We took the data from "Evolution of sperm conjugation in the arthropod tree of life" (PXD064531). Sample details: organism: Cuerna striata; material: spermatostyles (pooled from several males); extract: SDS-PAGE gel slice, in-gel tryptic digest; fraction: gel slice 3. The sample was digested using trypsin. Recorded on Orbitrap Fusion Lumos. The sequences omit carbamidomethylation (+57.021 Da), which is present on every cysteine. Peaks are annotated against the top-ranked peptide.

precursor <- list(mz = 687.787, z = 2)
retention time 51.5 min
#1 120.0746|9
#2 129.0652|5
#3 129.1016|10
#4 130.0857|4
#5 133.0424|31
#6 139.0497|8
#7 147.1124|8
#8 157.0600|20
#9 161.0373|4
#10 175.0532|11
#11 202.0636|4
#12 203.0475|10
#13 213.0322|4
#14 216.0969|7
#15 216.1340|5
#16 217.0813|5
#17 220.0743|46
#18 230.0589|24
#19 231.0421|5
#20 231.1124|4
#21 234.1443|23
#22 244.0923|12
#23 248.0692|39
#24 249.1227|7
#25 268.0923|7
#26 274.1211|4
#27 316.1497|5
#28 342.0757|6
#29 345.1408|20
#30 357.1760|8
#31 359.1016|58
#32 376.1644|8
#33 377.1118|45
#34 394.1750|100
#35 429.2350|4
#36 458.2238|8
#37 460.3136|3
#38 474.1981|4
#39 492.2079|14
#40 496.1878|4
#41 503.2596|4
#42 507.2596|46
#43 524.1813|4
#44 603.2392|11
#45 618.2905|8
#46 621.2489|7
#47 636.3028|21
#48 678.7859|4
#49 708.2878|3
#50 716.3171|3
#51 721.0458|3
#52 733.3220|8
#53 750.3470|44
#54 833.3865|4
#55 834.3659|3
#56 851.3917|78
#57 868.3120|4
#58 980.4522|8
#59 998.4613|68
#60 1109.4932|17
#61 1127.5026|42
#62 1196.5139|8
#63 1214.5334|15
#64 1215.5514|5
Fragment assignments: 147.1124 = y1 +K | 234.1443 = y2 +S | 394.1750 = y3 +C | 507.2596 = y4 +I | 636.3028 = y5 +E | 750.3470 = y6 +N | 851.3917 = y7 +T | 998.4613 = y8 +F | 1127.5026 = y9 +E | 1214.5334 = y10 +S | 248.0692 = b2 +CS | 377.1118 = b3 +E | 524.1813 = b4 +F | 868.3120 = b7 +TNE | 129.1016 = y1-H2O | 130.0857 = y1-NH3 | 216.1340 = y2-H2O | 376.1644 = y3-H2O | 618.2905 = y5-H2O | 733.3220 = y6-NH3 | 833.3865 = y7-H2O | 834.3659 = y7-NH3 | 980.4522 = y8-H2O | 1109.4932 = y9-H2O | 1196.5139 = y10-H2O | 230.0589 = b2-H2O | 359.1016 = b3-H2O | 133.0424 = a1 | 220.0743 = a2 | 496.1878 = a4 | 678.7859 = prec-H2O++ | 216.0969 = internal TN | 217.0813 = internal SE | 231.1124 = internal FT-H2O | 244.0923 = internal NE | 249.1227 = internal FT | 274.1211 = internal IC | 345.1408 = internal TNE | 357.1760 = internal NEI | 458.2238 = internal TNEI | 492.2079 = internal EFTN
Matches:
1. CSEFTNEICSK - 0.99
Modifications: only the fixed ones; Calculated mass: 1373.5592 Da; Share of listed intensity explained: 86%; Bonds covered: 10 of 10; Observed mass: 1373.559 Da